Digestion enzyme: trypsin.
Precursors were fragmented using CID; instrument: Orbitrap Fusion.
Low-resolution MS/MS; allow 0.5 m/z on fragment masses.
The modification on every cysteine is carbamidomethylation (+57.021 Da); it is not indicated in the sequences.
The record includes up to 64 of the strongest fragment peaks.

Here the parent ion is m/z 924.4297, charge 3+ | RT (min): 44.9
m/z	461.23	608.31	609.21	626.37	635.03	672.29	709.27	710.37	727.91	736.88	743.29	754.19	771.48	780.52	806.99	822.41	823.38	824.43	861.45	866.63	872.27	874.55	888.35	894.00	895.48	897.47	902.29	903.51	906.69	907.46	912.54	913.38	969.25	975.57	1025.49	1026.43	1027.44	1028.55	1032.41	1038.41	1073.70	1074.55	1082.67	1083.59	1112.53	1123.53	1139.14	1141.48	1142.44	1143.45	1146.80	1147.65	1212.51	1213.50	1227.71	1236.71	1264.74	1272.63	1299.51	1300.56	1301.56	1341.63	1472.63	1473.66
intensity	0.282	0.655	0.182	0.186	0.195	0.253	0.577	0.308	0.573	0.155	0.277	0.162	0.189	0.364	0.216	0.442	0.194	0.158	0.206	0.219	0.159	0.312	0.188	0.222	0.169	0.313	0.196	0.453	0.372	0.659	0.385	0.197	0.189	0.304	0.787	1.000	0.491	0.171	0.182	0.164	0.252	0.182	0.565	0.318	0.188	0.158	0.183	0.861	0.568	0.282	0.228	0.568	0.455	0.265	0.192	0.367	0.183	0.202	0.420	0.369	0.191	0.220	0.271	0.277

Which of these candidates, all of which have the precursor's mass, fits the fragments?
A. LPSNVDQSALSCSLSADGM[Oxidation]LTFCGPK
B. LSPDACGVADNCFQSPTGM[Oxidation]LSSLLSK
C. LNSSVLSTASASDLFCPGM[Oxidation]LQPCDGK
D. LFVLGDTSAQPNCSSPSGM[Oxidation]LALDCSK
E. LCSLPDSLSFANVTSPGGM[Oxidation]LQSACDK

A fits best.

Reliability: confident, 99%
Peak annotations: 461.23: y4, 608.31: y5, 626.37: b6, 709.27: y6, 710.37: y6 13C, 727.91: b14-H2O++, 736.88: b14++, 771.48: b15-H2O++, 780.52: b15++, 806.99: b16-H2O++, 822.41: y7, 895.48: b9-NH3, 912.54: b9, 913.38: b9 13C, 975.57: b19++, 1025.49: b10, 1026.43: y9, 1027.44: y9 13C, 1032.41: b20++, 1073.70: y20++ or b21-H2O++, 1082.67: b21++, 1112.53: b11, 1123.53: y10-H2O, 1141.48: y10, 1142.44: y10 13C, 1212.51: y11, 1213.50: y11 13C, 1264.74: b24++, 1272.63: b12, 1299.51: y12, 1300.56: y12 13C, 1341.63: b13-H2O, 1472.63: b14, 1473.66: b14 13C